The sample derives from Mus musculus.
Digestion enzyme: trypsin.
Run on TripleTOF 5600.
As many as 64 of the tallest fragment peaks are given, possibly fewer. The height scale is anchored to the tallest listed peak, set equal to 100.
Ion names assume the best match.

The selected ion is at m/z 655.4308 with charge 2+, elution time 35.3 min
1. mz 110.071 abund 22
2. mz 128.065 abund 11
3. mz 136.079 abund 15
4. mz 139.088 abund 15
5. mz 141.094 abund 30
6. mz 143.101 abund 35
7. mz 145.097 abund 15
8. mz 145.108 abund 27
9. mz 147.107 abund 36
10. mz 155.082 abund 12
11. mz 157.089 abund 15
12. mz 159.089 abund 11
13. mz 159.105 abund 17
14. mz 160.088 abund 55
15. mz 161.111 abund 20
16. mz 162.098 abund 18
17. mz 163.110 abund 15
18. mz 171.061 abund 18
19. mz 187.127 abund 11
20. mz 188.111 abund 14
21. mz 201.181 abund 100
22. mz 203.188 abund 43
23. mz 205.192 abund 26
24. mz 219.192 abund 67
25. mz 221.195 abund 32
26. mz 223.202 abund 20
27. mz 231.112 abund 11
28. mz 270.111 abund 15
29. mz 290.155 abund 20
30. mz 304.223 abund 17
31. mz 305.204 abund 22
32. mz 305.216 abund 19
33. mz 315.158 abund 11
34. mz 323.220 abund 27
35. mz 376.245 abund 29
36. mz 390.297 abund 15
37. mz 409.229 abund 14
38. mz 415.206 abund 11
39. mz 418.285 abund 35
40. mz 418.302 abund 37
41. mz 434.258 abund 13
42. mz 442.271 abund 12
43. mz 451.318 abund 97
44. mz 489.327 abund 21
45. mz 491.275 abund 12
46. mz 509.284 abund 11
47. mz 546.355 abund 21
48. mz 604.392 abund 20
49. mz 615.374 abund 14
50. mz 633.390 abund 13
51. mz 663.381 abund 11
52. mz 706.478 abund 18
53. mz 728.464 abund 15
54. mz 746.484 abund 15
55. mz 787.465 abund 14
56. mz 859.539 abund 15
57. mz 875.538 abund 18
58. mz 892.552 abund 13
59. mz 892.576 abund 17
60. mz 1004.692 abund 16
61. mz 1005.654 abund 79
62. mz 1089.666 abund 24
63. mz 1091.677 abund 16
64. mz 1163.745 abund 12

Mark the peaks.
ion	m/z
y1	451.318
y6	892.576
b1	418.302
b2	489.327
b3	546.355
b4	633.390
b5	746.484
b6	859.539
y6-NH3	875.538
b4-H2O	615.374
b5-H2O	728.464
a1	390.297

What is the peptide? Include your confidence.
{"(+304.21)-IAGSIIK(+304.21)": 0.98}

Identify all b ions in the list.
b1, b2, b3, b4, b5 and b6.